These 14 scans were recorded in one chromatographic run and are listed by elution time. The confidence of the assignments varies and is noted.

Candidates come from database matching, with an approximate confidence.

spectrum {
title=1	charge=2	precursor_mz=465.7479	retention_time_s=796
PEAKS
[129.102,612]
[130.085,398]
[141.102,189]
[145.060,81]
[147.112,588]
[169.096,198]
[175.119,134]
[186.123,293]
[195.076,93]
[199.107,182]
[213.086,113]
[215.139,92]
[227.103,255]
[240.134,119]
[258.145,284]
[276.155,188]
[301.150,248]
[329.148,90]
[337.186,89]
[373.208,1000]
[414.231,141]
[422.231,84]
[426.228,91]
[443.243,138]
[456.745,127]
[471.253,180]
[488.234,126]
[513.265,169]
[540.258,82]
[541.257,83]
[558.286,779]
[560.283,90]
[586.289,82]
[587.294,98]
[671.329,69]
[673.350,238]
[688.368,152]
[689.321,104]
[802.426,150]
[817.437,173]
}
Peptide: SGLK[+57.0215]DPEK, likely, 75%; else another sequence or form, unlikely, 25%
Measured neutral mass: 929.481 Da
Annotated peaks: y1-H2O+ (129.102), y1-NH3+ (130.085), b2+ (145.060), y1+ (147.112), internal PE-CO (199.107), internal DP (213.086), internal PE (227.103), b3-H2O+ (240.134), b3+ (258.145), y2+ (276.155), internal K[+57.0215]D (301.150), y3+ (373.208), internal LK[+57.0215]D (414.231), y7++ (422.231), precursor-H2O++ (456.745), internal GLK[+57.0215]D (471.253), y4+ (488.234), b5-NH3+ (541.257), b5+ (558.286), y5+ (673.350)

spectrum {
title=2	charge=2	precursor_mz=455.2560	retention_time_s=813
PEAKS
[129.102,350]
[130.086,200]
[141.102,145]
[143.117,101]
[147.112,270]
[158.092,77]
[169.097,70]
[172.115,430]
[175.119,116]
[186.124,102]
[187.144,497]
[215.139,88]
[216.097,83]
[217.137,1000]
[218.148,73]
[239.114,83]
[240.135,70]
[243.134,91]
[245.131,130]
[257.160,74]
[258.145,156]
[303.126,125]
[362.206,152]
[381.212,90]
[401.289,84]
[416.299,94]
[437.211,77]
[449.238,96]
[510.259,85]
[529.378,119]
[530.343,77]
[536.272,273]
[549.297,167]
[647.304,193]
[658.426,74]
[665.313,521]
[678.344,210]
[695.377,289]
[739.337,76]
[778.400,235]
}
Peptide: TIK[+57.0215]EYAK, likely, 75%; else another sequence or form, unlikely, 25%
Measured neutral mass: 908.497 Da
Annotated peaks: y1-H2O+ (129.102), y1-NH3+ (130.086), y1+ (147.112), a2+ (187.144), b2+ (215.139), y2+ (218.148), y3+ (381.212), y4+ (510.259), y5-NH3+ (678.344), y5+ (695.377)

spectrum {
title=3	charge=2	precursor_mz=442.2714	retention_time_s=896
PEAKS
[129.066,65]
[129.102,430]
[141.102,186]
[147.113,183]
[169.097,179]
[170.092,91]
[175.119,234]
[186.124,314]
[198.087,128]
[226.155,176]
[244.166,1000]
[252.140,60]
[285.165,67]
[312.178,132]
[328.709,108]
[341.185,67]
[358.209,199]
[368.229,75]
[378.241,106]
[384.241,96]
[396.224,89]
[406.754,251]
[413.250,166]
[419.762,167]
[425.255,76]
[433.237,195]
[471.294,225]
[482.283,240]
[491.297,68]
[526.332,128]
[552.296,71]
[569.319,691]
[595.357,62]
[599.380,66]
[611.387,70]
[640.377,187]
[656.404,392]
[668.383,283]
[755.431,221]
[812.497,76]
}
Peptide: AGVK[+57.0215]INPK, probable, 90%
Mods: carbamidomethylation on K4 | Chemical formula: C39H70N12O11 | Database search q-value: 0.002 | From protein: Glutamate dehydrogenase 1, mitochondrial (Glud1, P26443) | Measured neutral mass: 882.528 Da
Annotated peaks: b2+ (129.066), y1-H2O+ (129.102), y1+ (147.113), y2-H2O+ (226.155), y2+ (244.166), b6-NH3++ (312.178), y5++ (328.709), y3-NH3+ (341.185), y3+ (358.209), y6++ (378.241), b4-NH3+ (396.224), y7++ (406.754), b4+ (413.250), y4+ (471.294), b5+ (526.332), b6+ (640.377), y5+ (656.404), y7+ (812.497)

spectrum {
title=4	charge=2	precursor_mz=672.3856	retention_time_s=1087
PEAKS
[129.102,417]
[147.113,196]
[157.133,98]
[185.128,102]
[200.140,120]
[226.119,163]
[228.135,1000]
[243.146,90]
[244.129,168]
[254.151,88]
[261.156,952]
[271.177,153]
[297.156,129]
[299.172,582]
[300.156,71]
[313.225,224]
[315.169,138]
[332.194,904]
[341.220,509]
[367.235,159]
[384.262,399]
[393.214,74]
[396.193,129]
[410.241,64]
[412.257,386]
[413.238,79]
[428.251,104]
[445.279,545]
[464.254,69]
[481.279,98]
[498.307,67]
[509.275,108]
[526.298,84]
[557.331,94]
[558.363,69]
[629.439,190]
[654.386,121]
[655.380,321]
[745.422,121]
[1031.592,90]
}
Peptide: ALQTK[+57.0215]ATQQGLK, unlikely, 35%; else another sequence or form, likely, 65%
Measured neutral mass: 1342.757 Da
Annotated peaks: y1-H2O+ (129.102), y1+ (147.113), a2+ (157.133), b2+ (185.128), y4-NH3+ (428.251), y4+ (445.279), y7+ (745.422), y9+ (1031.592)

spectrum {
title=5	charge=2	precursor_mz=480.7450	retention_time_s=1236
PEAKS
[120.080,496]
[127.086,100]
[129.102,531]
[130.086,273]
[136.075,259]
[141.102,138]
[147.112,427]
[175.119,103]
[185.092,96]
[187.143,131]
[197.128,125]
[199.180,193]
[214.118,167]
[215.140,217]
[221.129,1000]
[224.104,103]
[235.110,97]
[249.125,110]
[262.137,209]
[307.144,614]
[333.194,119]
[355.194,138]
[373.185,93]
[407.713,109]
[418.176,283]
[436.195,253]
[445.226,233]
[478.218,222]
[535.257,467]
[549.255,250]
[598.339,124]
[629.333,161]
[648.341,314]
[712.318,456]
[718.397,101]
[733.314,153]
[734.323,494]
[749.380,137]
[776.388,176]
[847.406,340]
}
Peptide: AGT[-18.0106]TLVEC[+57.0215]K, likely, 80%; else another sequence or form, unlikely, 20%
Measured neutral mass: 959.475 Da
Annotated peaks: y1-H2O+ (129.102), y1-NH3+ (130.086), y1+ (147.112), y2+ (307.144), y7-H2O++ (407.713), y3-H2O+ (418.176), y8++ (445.226), y4+ (535.257), y5+ (648.341), y6+ (749.380)

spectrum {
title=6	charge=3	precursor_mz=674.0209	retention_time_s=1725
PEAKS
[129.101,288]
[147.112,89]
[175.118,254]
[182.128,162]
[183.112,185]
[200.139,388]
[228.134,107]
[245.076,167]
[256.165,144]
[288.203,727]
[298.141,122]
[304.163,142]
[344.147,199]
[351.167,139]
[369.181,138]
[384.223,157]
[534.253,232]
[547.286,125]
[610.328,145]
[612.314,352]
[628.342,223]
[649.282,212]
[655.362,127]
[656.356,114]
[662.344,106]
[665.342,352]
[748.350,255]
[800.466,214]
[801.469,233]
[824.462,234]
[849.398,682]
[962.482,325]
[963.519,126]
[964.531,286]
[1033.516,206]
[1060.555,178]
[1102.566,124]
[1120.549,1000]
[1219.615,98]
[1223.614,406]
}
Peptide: VGVVDEVVPEDQVHSK[+57.0215]AR, unlikely, 30%; else VGVVDEVVPEDQVH[+57.0215]SKAR, unlikely, 5%; else another sequence or form, likely, 65%
The fragments leave the site open.
Measured neutral mass: 2019.041 Da
Annotated peaks for the first candidate: a2+ (129.101), y1+ (175.118), b3+ (256.165), internal VDE (344.147), y10++ (612.314), y5+ (655.362), b11-H2O+ (1120.549), y10+ (1223.614)

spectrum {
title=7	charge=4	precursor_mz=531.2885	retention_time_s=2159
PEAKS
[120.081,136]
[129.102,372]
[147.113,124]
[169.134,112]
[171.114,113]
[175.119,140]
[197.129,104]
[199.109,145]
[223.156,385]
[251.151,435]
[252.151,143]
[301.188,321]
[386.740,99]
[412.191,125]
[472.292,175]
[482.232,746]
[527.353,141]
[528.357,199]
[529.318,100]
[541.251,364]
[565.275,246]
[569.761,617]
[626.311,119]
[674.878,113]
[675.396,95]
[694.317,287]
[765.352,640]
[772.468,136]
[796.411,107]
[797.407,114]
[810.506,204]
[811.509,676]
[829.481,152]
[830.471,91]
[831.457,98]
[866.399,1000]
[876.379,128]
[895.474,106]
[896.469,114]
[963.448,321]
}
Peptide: K[+57.0215]AQDEGHLSDIVPFKVPGK, unlikely, 20%; else KAQDEGH[+57.0215]LSDIVPFKVPGK, unlikely, 15%; else another sequence or form, likely, 65%
The fragments leave the site open.
Measured neutral mass: 2121.125 Da
Annotated peaks for the first candidate: b2-H2O++ (120.081), y1-H2O+ (129.102), y1+ (147.113), y3+ (301.188), y7++ (386.740), b7++ (412.191), internal VPFK (472.292), b4-H2O+ (482.232), y5+ (528.357), b10++ (569.761), b11++ (626.311), y7+ (772.468)

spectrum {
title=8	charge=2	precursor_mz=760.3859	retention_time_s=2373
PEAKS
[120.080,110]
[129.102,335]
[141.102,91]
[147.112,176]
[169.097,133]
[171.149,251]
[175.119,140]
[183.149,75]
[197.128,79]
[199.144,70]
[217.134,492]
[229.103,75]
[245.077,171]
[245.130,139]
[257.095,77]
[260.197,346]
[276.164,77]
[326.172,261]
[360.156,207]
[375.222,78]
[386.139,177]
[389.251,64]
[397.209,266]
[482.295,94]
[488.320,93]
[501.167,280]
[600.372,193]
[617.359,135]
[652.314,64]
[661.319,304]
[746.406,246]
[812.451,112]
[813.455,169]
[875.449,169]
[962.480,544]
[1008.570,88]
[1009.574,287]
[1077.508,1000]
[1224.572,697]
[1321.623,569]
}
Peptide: VVPFDSEEEVITR, confident, 99%
Mods: none | Chemical formula: C67H106N16O24 | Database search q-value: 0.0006 | From protein: 2-aminomuconic semialdehyde dehydrogenase (Aldh8a1, Q8BH00) | Measured neutral mass: 1518.757 Da
Annotated peaks: immonium F (120.080), a2+ (171.149), y1+ (175.119), internal VP (197.128), b2+ (199.144), internal PF-CO (217.134), internal PF (245.130), y2+ (276.164), internal PFD (360.156), y3+ (389.251), y4+ (488.320), y5+ (617.359), y11-H2O++ (652.314), y11++ (661.319), y6+ (746.406), y7+ (875.449), y8+ (962.480), y9+ (1077.508), y10+ (1224.572), y11+ (1321.623)

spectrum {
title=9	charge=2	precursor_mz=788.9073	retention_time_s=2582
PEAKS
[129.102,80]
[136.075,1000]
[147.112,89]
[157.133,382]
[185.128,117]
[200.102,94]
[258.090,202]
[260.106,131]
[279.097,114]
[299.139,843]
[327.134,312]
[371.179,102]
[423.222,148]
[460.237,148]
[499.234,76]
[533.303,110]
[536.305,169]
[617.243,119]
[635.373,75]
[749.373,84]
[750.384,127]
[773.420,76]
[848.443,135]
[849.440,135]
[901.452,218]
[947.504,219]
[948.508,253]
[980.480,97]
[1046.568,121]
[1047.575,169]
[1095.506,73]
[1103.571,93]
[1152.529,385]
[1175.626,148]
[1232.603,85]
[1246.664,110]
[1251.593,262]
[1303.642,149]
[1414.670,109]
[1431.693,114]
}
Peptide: AMGAAQ[+0.9840]VVVTDLSASR, probable, 90%
Mods: deamidation on Q6 | Chemical formula: C65H113N19O24S | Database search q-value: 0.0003 | From protein: Sorbitol dehydrogenase (Sord, Q64442) | Measured neutral mass: 1575.800 Da
Annotated peaks: b3+ (260.106), y5+ (533.303), y7+ (749.373), y8+ (848.443), y8+ isotope (849.440), y9+ (947.504), y9+ isotope (948.508), y10+ (1046.568), y11+ (1175.626), y12+ (1246.664)

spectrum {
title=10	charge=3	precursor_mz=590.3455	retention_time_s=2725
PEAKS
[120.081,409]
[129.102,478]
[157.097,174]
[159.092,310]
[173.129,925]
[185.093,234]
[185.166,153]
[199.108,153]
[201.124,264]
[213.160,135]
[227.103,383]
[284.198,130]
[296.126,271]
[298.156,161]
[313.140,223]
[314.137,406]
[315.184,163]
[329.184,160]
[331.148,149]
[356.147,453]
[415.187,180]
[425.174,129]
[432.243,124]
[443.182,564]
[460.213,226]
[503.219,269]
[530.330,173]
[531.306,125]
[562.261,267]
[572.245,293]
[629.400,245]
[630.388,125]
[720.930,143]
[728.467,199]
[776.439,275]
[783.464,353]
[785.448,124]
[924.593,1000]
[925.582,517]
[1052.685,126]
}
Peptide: SLQMAWKPVVVVNGLK, probable, 90%
Mods: none | Chemical formula: C82H137N21O20S | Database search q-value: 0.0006 | From protein: Cytochrome P450 2D26 (Cyp2d26, Q8CIM7) | Measured neutral mass: 1768.015 Da
Annotated peaks: y1-H2O+ (129.102), immonium W (159.092), a2+ (173.129), b2+ (201.124), b3+ (329.184), y5+ (530.330), y6+ (629.400), y13++ (720.930), y7+ (728.467), y14-NH3++ (776.439), y9+ (924.593), y10+ (1052.685)

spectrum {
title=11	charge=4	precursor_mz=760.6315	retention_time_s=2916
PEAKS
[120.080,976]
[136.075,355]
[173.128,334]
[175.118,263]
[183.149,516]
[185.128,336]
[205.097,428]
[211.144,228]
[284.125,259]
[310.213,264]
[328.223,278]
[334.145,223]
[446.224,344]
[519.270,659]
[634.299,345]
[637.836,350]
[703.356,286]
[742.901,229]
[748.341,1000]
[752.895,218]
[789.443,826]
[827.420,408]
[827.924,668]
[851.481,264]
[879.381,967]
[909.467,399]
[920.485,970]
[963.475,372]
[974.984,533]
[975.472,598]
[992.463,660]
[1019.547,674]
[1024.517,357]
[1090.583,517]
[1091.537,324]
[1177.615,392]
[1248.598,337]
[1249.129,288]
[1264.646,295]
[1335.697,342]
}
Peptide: FGEPIPISK[+57.0215]AHEHIFGMVLMNDWSAR, unlikely, 30%; else another sequence or form, likely, 70%
Measured neutral mass: 3038.497 Da
Annotated peaks: immonium F (120.080), y1+ (175.118), internal PI-CO (183.149), b2+ (205.097), internal PI (211.144), internal GEP (284.125), b3+ (334.145), y4+ (519.270), y5+ (634.299), y6+ (748.341), y7+ (879.381), b16++ (909.467), b17++ (974.984), y8+ (992.463), b18++ (1024.517), y9+ (1091.537), y21++ (1248.598)

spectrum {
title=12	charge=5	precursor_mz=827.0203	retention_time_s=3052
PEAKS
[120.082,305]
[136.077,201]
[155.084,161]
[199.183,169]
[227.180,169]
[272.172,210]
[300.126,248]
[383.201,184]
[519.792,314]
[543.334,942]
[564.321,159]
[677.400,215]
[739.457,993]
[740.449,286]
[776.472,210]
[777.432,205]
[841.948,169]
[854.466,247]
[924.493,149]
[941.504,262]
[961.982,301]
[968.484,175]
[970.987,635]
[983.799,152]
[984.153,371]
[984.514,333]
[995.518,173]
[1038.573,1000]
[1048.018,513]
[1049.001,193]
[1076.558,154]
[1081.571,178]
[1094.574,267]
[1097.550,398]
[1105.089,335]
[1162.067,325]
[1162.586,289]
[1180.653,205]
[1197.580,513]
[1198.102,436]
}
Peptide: LLAENIHC[+57.0215]FYLGHSSPTPGVEALGASLDAAPSDPVPASLR at M+1, probable, 90%
Mods: carbamidomethylation on C8 | Chemical formula: C183H285N49O58S | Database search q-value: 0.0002 | From protein: Long-chain fatty acid transport protein 5 (Slc27a5, Q4LDG0) | Measured neutral mass: 4130.065 Da (M+1 peak)
Annotated peaks: immonium F (120.082), immonium Y (136.077), internal PG (155.084), a2+ (199.183), b2+ (227.180), y5++ (272.172), y10++ (519.792), y5+ (543.334), y7+ (739.457), y8+ (854.466), y9-NH3+ (924.493), y9+ (941.504), b17-H2O++ (961.982), b17++ (970.987), b28+++ (984.153), y10+ (1038.573), b19++ (1048.018), b20++ (1097.550), b21++ (1162.067), y12+ (1180.653), b22++ (1197.580)

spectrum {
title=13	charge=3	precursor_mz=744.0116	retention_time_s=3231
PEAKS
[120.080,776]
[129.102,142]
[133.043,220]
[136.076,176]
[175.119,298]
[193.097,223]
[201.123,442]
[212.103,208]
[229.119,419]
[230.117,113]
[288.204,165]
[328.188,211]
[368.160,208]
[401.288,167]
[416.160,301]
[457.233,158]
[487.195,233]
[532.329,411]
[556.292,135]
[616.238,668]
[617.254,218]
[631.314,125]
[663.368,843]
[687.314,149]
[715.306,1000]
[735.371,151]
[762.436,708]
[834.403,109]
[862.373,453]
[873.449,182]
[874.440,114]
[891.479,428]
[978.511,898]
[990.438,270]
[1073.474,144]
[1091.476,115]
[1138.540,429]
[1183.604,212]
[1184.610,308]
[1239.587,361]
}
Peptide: DYHAEVFQTC[+57.0215]SEVMMLIR at M+1, confident, 99%
Mods: carbamidomethylation on C10 | Chemical formula: C96H149N25O30S3 | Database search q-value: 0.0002 | From protein: Enoyl-CoA hydratase domain-containing protein 3, mitochondrial (Echdc3, Q9D7J9) | Measured neutral mass: 2229.013 Da (M+1 peak)
Annotated peaks: immonium F (120.080), immonium C(cam) (133.043), immonium Y (136.076), y1+ (175.119), internal EV-CO (201.123), internal EV (229.119), y2+ (288.204), y3+ (401.288), b3+ (416.160), b4+ (487.195), y4+ (532.329), b5+ (616.238), b10-H2O++ (617.254), y5+ (663.368), a6+ (687.314), b6+ (715.306), y6+ (762.436), b7+ (862.373), y7+ (891.479), y8+ (978.511), b8+ (990.438), b9-H2O+ (1073.474), b9+ (1091.476), y9+ (1138.540), y10+ (1239.587)

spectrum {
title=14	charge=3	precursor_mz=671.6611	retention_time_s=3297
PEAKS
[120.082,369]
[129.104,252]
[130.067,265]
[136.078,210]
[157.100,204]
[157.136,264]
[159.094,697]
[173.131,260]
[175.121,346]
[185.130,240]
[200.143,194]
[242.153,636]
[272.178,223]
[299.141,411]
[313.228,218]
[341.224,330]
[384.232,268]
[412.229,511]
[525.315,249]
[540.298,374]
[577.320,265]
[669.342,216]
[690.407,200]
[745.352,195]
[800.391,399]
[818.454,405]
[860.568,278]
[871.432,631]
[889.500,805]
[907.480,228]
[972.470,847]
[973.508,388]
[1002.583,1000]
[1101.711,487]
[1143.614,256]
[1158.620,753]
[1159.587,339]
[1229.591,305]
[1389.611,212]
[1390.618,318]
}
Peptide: PSNLIVC[+57.0215]AWTAMEHIDR, probable, 90%
Mods: carbamidomethylation on C7 | Chemical formula: C87H137N25O26S2 | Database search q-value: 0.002 | From protein: Phytanoyl-CoA dioxygenase, peroxisomal (Phyh, O35386) | Measured neutral mass: 2011.961 Da
Annotated peaks: a2+ (157.100), immonium W (159.094), y1+ (175.121), b3+ (299.141), internal NLI (341.224), a4+ (384.232), b4+ (412.229), b5+ (525.315), y4+ (540.298), y5+ (669.342), y6+ (800.391), y7+ (871.432), y8+ (972.470), y10+ (1229.591), y11+ (1389.611), y11+ isotope (1390.618)

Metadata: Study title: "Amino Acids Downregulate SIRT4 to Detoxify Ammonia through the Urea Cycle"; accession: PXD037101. Source species: Mus musculus. The study asks how amino acids regulate ammonia removal and shows that SIRT4 removes lysine carbamylation from ornithine transcarbamylase (OTC K307) to inactivate it. These two runs are carbamyl-lysine-enriched peptide analyses of mouse liver, used to screen for carbamylated proteins. Conditions of this sample: material: liver; extract: carbamyl-lysine peptide immunoenrichment. Cleavage enzyme: trypsin. The mass spectrometer used was Orbitrap Fusion Lumos, with HCD as the fragmentation method.